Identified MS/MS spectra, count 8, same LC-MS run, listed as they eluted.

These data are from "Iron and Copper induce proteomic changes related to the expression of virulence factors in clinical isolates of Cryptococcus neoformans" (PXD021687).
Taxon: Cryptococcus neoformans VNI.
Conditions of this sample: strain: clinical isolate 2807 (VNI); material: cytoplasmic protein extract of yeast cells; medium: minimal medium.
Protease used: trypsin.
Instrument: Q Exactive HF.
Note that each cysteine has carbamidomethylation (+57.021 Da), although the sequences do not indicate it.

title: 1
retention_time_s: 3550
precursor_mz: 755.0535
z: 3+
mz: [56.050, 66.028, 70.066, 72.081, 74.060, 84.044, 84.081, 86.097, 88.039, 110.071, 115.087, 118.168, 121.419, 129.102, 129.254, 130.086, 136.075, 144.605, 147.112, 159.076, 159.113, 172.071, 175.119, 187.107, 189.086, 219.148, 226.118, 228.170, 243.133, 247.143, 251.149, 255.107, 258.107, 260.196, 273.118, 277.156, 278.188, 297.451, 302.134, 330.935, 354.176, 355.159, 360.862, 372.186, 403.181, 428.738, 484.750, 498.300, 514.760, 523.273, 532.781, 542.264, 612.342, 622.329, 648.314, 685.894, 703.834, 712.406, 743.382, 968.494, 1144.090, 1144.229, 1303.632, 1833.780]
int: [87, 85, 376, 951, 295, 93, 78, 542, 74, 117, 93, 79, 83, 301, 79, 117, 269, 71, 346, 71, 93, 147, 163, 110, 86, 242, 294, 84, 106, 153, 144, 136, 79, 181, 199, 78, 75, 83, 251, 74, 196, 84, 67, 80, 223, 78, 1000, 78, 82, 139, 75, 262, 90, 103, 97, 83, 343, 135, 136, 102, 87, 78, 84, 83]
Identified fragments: 147.11 (y1 +K), 74.06 (y1^2), 260.20 (y2 +L), 498.30 (y4 +TH), 612.34 (y5 +N), 743.38 (y6 +M), 968.49 (y8 +PQ), 484.75 (y8^2), 542.26 (y9^2 +D), 172.07 (b2 +NG), 273.12 (b3 +T), 372.19 (b4 +V), 622.33 (b6 +IH), 129.10 (y1-H2O), 130.09 (y1-NH3), 255.11 (b3-H2O), 354.18 (b4-H2O), 355.16 (b4-NH3), 159.08 (GT internal), 159.11 (SV-CO internal), 187.11 (SV internal), 189.09 (TS internal), 226.12 (PQ internal), 251.15 (IH internal), 302.13 (SVD internal), 403.18 (TSVD internal), 70.07 (imm. P), 72.08 (imm. V), 84.04 (imm. Q-NH3), 84.08 (imm. K-NH3), 86.10 (imm. L/I), 88.04 (imm. D), 110.07 (imm. H)
Candidates:
* NGTVIHGTITSVDPQMNTHLK (secure)
Molecular formula: C96H159N29O32S; Precursor mass error: -1.8 ppm; Organism: Cryptococcus neoformans; Order taken from the database: N1-G2, I5-H6, G7-V12, P14-Q15, T18-H19

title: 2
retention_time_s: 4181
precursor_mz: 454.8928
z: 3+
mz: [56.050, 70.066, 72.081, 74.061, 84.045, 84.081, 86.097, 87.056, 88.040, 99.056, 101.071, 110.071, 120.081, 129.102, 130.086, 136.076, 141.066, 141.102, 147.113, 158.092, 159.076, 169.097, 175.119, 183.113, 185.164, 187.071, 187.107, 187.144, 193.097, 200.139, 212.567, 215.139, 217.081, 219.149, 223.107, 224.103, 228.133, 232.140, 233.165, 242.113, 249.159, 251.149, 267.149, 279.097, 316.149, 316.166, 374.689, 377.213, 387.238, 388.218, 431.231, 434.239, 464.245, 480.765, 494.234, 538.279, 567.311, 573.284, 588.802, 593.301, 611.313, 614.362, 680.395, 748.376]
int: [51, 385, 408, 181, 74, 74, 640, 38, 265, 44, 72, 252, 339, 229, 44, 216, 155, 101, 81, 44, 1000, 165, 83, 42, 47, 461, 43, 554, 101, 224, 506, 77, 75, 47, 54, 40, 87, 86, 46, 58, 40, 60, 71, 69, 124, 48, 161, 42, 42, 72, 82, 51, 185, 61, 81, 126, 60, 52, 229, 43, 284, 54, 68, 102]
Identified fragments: 175.12 (y1 +R), 377.21 (y3 +TT), 464.25 (y4 +S), 611.31 (y5 +F), 748.38 (y6 +H), 374.69 (y6^2), 431.23 (y7^2 +L), 480.77 (y8^2 +V), 538.28 (y9^2 +D), 588.80 (y10^2 +T), 187.07 (b2 +DA), 158.09 (y1-NH3), 593.30 (y5-H2O), 88.04 (a1), 159.08 (a2), 217.08 (TD internal), 251.15 (LH internal), 316.15 (TDV internal), 72.08 (imm. V), 74.06 (imm. T), 86.10 (imm. L/I), 110.07 (imm. H), 120.08 (imm. F)
Candidates:
* DATDVLHFSTTR (secure)
Molecular formula: C58H91N17O21; Precursor mass error: -0.7 ppm; Organism: Cryptococcus neoformans; Order taken from the database: D1-A2

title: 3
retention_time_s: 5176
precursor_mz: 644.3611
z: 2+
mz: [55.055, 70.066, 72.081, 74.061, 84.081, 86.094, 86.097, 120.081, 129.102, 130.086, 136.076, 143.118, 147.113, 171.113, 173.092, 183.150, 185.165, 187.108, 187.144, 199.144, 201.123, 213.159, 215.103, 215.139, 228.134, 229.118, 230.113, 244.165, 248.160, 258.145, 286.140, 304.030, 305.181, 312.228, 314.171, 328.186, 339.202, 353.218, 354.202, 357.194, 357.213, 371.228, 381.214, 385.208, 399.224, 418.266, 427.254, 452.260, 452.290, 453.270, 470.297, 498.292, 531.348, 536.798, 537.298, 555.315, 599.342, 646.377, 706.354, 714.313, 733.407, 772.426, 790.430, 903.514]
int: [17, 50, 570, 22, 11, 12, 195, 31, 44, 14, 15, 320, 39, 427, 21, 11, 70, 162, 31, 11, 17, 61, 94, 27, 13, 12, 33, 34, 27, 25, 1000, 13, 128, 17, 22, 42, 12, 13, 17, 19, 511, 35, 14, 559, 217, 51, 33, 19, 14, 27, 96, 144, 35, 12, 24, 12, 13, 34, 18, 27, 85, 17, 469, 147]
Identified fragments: 147.11 (y1 +K), 248.16 (y2 +T), 305.18 (y3 +G), 418.27 (y4 +L), 531.35 (y5 +L), 646.38 (y6 +D), 733.41 (y7 +S), 790.43 (y8 +G), 903.51 (y9 +I), 452.26 (y9^2), 171.11 (b2 +VA), 286.14 (b3 +D), 385.21 (b4 +V), 498.29 (b5 +I), 555.32 (b6 +G), 129.10 (y1-H2O), 130.09 (y1-NH3), 772.43 (y8-H2O), 537.30 (b6-H2O), 143.12 (a2), 258.15 (a3), 357.21 (a4), 470.30 (a5), 185.17 (VI-CO internal), 187.11 (DV-CO internal), 201.12 (DL-CO internal), 213.16 (VI internal), 215.10 (DV internal), 229.12 (DL internal), 328.19 (DVI internal), 399.22 (ADVI internal), 72.08 (imm. V), 74.06 (imm. T), 84.08 (imm. K-NH3), 86.10 (imm. L/I)
Candidates:
* VADVIGSDLLGTK (secure)
Molecular formula: C56H98N14O20; Precursor mass error: -0.4 ppm; Organism: Cryptococcus neoformans; Order taken from the database: V1-A2

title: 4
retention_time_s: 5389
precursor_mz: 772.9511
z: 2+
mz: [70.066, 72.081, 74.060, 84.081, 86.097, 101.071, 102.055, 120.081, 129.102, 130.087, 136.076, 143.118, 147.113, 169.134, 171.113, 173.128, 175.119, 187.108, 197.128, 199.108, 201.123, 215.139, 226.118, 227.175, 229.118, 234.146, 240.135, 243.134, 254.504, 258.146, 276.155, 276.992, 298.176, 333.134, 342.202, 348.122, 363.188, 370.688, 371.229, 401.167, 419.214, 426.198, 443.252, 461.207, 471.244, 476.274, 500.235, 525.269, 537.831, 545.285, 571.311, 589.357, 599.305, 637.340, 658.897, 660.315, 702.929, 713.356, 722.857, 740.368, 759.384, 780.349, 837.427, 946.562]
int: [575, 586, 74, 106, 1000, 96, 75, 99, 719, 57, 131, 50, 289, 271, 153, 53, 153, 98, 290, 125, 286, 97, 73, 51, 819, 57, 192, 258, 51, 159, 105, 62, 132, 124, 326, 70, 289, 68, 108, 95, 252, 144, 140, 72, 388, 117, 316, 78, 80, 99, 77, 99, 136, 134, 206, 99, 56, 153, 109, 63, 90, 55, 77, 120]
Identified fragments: 147.11 (y1 +K), 276.16 (y2 +E), 363.19 (y3 +S), 476.27 (y4 +L), 589.36 (y5 +L), 946.56 (y8 +PFI), 537.83 (y9^2 +K), 658.90 (y11^2 +LE), 229.12 (b2 +VE), 342.20 (b3 +L), 471.24 (b4 +E), 129.10 (y1-H2O), 130.09 (y1-NH3), 258.15 (y2-H2O), 201.12 (a2), 443.25 (a4), 215.14 (EL-CO internal), 227.18 (IL internal), 243.13 (EL internal), 371.23 (LEK internal), 70.07 (imm. P), 72.08 (imm. V), 84.08 (imm. K-NH3), 86.10 (imm. L/I), 102.06 (imm. E), 120.08 (imm. F)
Candidates:
* VELEKPFILLSEK (secure)
Molecular formula: C73H121N15O21; Precursor mass error: +1.0 ppm; Organism: Cryptococcus neoformans; Order taken from the database: V1-E2, P6-I8

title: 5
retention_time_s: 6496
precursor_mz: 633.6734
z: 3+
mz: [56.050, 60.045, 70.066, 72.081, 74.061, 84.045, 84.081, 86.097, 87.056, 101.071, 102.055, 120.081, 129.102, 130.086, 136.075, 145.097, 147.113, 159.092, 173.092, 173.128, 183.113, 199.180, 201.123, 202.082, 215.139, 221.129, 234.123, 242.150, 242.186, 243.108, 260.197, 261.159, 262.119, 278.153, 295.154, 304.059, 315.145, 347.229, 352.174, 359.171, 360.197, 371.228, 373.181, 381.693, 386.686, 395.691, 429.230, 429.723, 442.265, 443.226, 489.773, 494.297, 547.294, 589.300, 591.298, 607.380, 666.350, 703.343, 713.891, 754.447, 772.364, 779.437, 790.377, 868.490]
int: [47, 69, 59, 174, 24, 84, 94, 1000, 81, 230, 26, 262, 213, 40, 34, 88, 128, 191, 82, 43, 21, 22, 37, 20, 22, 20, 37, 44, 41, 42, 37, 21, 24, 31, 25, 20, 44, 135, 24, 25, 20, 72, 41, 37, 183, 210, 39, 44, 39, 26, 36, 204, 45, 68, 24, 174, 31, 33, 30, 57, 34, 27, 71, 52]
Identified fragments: 147.11 (y1 +K), 74.06 (y1^2), 260.20 (y2 +L), 347.23 (y3 +S), 494.30 (y4 +F), 607.38 (y5 +I), 754.45 (y6 +F), 868.49 (y7 +N), 242.19 (b2 +KI), 371.23 (b3 +E), 442.27 (b4 +A), 589.30 (b5 +M(+15.99)), 295.15 (b5^2), 703.34 (b6 +N), 352.17 (b6^2), 790.38 (b7 +S), 395.69 (b7^2), 129.10 (y1-H2O), 130.09 (y1-NH3), 489.77 (y8-H2O^2), 772.36 (b7-H2O), 386.69 (b7-H2O^2), 443.23 (b8-H2O^2), 173.13 (SL-CO internal), 183.11 (SL-H2O internal), 201.12 (SL internal), 202.08 (NS internal), 234.12 (NF-CO internal), 242.15 (LQ internal), 243.11 (QN internal), 261.16 (FI internal), 262.12 (NF internal), 60.05 (imm. S), 84.05 (imm. E-H2O), 84.08 (imm. K-NH3), 86.10 (imm. L/I), 87.06 (imm. N), 101.07 (imm. Q), 102.06 (imm. E), 120.08 (imm. F)
Candidates:
* KIEAM(+15.99)NSLQNFIFSLK (secure)
Molecular formula: C86H139N21O25S; Precursor mass error: +0.6 ppm; Organism: Cryptococcus neoformans; Order taken from the database: K1-I2, L8-Q9

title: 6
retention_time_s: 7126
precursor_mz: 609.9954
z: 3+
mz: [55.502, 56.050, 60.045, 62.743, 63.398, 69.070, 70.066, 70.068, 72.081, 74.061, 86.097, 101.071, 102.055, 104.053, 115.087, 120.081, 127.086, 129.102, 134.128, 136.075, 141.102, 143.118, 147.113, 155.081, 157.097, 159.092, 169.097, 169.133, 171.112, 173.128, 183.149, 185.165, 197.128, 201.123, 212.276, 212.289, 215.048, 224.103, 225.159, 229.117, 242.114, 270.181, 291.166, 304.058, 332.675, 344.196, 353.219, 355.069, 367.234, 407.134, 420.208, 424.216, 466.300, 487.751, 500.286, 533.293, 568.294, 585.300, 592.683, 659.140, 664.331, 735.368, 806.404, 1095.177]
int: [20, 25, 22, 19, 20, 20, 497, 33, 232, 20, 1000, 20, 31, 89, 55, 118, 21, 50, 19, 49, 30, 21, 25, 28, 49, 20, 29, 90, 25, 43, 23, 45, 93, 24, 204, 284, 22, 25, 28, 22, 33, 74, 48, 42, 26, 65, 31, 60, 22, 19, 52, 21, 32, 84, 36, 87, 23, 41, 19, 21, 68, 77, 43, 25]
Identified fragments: 147.11 (y1 +K), 74.06 (y1^2), 291.17 (y3 +GS), 420.21 (y4 +E), 533.29 (y5 +L), 664.33 (y6 +M), 735.37 (y7 +A), 806.40 (y8 +A), 487.75 (y10^2 +PA), 157.10 (b2 +VG), 270.18 (b3 +I), 367.23 (b4 +P), 466.30 (b5 +V), 129.10 (a2), 127.09 (GP-CO internal), 141.10 (PA-CO internal), 143.12 (GI-CO internal), 155.08 (GP internal), 169.10 (PA internal), 169.13 (PV-CO internal), 171.11 (GI internal), 197.13 (PV internal), 224.10 (GPS-H2O internal), 242.11 (GPS internal), 344.20 (PVF internal), 424.22 (PSPAA internal), 585.30 (PVFGPS internal), 60.05 (imm. S), 70.07 (imm. P), 72.08 (imm. V), 86.10 (imm. L/I), 102.06 (imm. E), 104.05 (imm. M), 120.08 (imm. F)
Candidates:
* VGIPVFGPSPAAAMLEGSK (secure)
Molecular formula: C83H134N20O24S; Precursor mass error: +2.4 ppm; Organism: Cryptococcus neoformans; Order taken from the database: V1-G2, F6-S9, P10-A11, G17-S18

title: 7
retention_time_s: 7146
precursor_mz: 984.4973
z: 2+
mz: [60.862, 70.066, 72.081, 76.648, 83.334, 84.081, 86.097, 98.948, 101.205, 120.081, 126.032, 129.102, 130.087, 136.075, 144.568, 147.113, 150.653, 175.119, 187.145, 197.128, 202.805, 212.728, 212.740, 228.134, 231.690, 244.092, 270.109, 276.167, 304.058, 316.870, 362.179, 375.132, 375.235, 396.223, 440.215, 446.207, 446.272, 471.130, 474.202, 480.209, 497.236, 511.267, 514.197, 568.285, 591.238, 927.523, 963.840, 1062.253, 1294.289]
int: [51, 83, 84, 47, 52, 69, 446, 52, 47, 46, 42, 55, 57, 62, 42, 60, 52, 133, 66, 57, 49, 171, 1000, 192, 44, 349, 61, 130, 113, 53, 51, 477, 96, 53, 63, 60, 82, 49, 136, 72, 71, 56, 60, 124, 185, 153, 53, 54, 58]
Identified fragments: 175.12 (y1 +R), 276.17 (y2 +T), 375.24 (y3 +V), 446.27 (y4 +A), 927.52 (y9), 244.09 (b2 +DQ), 375.13 (b3 +M), 474.20 (b4 +V), 514.20 (b5-NH3), 446.21 (a4), 511.27 (PWQV internal), 70.07 (imm. P), 72.08 (imm. V)
Candidates:
* DQMVGPWQVPVADVAVTR (probable)
Molecular formula: C87H138N24O26S; Precursor mass error: -6.8 ppm; Organism: Cryptococcus neoformans; Order taken from the database: D1-Q2, G5-V9, P10-V14

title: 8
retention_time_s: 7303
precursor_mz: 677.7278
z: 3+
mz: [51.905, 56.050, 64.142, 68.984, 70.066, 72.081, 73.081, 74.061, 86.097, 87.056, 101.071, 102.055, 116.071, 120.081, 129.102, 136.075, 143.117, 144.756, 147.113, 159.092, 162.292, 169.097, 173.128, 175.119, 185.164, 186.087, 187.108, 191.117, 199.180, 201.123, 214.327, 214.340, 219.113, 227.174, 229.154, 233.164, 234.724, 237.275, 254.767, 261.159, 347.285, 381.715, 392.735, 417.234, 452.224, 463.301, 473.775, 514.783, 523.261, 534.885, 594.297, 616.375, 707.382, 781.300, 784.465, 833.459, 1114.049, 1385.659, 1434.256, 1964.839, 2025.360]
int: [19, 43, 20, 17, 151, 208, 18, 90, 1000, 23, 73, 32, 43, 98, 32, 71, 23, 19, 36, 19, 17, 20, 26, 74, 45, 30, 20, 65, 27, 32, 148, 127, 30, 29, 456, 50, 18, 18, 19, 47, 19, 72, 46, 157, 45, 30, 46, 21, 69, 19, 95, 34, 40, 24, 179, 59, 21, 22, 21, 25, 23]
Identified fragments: 175.12 (y1 +R), 616.38 (y6), 784.47 (y8 +PA), 392.74 (y8^2), 463.30 (b4), 381.72 (b7^2 +GQN), 833.46 (b8 +A), 417.23 (b8^2), 473.78 (b9^2 +I), 169.10 (PA internal), 173.13 (LS-CO internal), 186.09 (GQ internal), 199.18 (IL-CO internal), 201.12 (LS internal), 227.17 (IL internal), 70.07 (imm. P), 72.08 (imm. V), 74.06 (imm. T), 86.10 (imm. L/I), 87.06 (imm. N), 101.07 (imm. Q)
Candidates:
* HVILGQNAILSTPAGSALIR (probable)
Molecular formula: C90H155N27O26; Precursor mass error: -1.0 ppm; Organism: Cryptococcus neoformans; Order taken from the database: H1-L4, G5-N7, L10-T12, P13-A14, G15-I19